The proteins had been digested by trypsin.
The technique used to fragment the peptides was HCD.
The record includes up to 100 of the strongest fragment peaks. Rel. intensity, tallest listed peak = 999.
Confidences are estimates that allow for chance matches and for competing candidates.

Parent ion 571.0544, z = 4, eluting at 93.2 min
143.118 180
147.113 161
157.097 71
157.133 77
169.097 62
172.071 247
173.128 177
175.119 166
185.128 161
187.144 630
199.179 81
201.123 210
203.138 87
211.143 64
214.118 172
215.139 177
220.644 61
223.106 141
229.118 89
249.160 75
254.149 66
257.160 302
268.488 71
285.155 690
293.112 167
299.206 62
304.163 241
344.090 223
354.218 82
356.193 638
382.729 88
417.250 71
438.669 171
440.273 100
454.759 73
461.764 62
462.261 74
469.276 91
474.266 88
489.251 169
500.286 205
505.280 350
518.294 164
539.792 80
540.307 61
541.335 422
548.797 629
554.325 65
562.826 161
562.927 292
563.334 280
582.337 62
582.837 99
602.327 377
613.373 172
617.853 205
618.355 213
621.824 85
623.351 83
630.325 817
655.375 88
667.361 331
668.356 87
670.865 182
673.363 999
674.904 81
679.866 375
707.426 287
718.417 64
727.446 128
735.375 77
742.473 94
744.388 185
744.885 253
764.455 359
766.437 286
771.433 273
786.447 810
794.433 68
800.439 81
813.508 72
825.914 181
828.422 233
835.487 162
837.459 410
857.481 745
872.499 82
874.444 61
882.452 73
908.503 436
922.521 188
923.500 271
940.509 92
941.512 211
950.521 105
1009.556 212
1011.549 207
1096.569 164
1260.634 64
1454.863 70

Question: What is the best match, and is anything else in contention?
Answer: TLFGVLYEVYSSSAGPAVRHK (confident)

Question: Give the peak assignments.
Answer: [(147.113, "y1"), (187.144, "a2"), (215.139, "b2"), (220.644, "y3 2+"), (304.163, "internal FGV"), (354.218, "y6 2+"), (382.729, "y7 2+"), (417.250, "internal LFGV"), (440.273, "y3"), (461.764, "y9 2+"), (500.286, "b5-H2O"), (505.280, "y10 2+"), (518.294, "b5"), (539.792, "y11-H2O 2+"), (548.797, "y11 2+"), (613.373, "b6-H2O"), (621.824, "y12-NH3 2+"), (630.325, "y12 2+"), (670.865, "y13-H2O 2+"), (679.866, "y13 2+"), (707.426, "y6"), (735.375, "y14-H2O 2+"), (744.388, "y14 2+"), (744.885, "y14 2+ 13C"), (764.455, "y7"), (794.433, "b7"), (825.914, "y15 2+"), (835.487, "y8"), (882.452, "y16 2+"), (922.521, "y9"), (923.500, "b8"), (1009.556, "y10"), (1096.569, "y11")]

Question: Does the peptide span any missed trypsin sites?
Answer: 1, C-terminal to R19.

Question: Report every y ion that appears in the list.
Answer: y1, y3, y6, y7, y8, y9, y10, y11, y12, y13, y14, y15 and y16.